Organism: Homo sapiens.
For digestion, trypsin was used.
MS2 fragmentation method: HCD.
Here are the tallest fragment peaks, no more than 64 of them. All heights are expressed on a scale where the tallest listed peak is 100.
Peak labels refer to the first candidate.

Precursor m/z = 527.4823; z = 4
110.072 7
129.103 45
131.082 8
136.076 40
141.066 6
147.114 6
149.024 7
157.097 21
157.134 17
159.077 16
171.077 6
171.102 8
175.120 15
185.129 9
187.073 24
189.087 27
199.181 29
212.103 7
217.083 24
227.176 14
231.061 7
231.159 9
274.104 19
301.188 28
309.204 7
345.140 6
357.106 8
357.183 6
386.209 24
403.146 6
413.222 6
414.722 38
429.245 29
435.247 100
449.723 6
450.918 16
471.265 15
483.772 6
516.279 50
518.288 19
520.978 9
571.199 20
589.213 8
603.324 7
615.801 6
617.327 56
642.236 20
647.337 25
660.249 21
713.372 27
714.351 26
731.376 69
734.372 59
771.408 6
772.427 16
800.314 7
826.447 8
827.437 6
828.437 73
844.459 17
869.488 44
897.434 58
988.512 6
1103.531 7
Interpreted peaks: 129.103 is y1-H2O; 147.114 is y1; 189.087 is a2; 217.083 is b2; 274.104 is b3; 301.188 is y3; 345.140 is internal ASAD; 357.183 is y8-H2O++; 403.146 is b4; 429.245 is y5; 516.279 is y6; 571.199 is b6-H2O; 589.213 is b6; 617.327 is y7; 642.236 is b7-H2O; 660.249 is b7; 713.372 is y8-H2O; 714.351 is y8-NH3; 731.376 is y8; 800.314 is b9-H2O; 826.447 is y9-H2O; 827.437 is y9-NH3; 844.459 is y9; 988.512 is y11; 1103.531 is y12
Possible sequences:
1) SEGEGEAASADDGSLNTSGAGPK (prob. 99%)
Formula: C82H131N25O40
Calculated monoisotopic mass: 2105.8985 Da
Error: +0.7 ppm
Share of listed intensity explained: 41%
Cleavages seen: 14 of 22
Observed mass: 2105.900 Da
Order taken from the database: S1-E2, G5-E6, A8-D11, G13-S14, G19-A20, G21-P22